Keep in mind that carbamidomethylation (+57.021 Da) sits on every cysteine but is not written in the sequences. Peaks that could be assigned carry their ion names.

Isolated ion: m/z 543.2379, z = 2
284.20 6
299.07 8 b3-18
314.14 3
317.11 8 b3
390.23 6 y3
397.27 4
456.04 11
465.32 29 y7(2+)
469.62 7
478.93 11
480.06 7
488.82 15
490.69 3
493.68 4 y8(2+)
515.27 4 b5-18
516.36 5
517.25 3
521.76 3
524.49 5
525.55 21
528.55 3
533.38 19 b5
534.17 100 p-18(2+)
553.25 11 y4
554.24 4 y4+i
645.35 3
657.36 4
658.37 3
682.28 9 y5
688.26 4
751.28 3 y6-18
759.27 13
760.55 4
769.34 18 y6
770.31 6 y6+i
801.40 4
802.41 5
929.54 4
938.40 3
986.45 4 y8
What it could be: {"VGCSEYTNR": "99%"}
Modified residues: only the fixed ones; Elemental formula: C43H68N14O17S; Calculated mass: 1084.4608 Da; Mass error: +0.5 ppm; Matched intensity: 60%; Species: Mus musculus; Residues whose order the peaks leave open: T7-R9

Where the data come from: Origin (species): Mus musculus. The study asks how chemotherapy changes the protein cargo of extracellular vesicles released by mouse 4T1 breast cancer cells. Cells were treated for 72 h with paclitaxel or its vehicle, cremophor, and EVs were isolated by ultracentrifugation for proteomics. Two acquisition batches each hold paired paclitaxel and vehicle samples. Recorded for this sample: strain: 4T1; material: extracellular vesicles; treatment: paclitaxel; time: 72 h; medium: EV-depleted medium with 5% FBS. Acquisition was done on LTQ Orbitrap Elite. Fragment tolerance: 0.5 m/z.